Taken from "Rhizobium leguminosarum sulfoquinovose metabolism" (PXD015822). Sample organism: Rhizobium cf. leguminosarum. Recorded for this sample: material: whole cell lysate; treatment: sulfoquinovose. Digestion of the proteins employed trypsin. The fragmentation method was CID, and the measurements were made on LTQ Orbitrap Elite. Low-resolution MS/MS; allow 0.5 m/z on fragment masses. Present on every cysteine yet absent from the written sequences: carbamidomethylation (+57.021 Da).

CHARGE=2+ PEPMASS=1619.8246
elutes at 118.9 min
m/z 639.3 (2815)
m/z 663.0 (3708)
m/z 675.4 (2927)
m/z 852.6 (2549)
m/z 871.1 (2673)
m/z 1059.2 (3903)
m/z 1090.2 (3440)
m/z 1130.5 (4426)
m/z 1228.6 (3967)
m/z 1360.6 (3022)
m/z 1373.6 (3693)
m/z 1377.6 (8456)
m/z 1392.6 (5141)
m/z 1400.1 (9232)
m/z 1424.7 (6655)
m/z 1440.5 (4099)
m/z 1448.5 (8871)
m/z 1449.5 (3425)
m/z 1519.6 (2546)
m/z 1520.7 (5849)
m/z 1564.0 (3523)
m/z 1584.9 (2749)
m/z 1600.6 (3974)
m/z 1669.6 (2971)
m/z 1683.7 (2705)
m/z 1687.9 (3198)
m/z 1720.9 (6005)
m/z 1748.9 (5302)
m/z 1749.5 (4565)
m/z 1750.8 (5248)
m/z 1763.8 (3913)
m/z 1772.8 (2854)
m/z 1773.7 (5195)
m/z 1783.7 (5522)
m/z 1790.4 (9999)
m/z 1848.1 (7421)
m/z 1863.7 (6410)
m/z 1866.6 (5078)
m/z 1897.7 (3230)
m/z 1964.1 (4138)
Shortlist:
1. IIDVPFTMADATTLTEAGYVGEDVENIILK	90%
Chemical formula: C145H232N32O49S
Theoretical neutral mass: 3237.6367 Da
Precursor error: -0.6 ppm
Backbone bonds with an ion: 5 of 29
Measured neutral mass: 3237.635 Da
Order not shown by the fragments: I1-T12, T13-L14, T15-E16, G18-Y19, V20-K30
Fragment ions:
m/z 1448.5: y13
m/z 1749.5: y16
m/z 1964.1: y18
m/z 1228.6: y11
m/z 1449.5: y13 iso1
m/z 1772.8: b17-H2O
m/z 1519.6: y14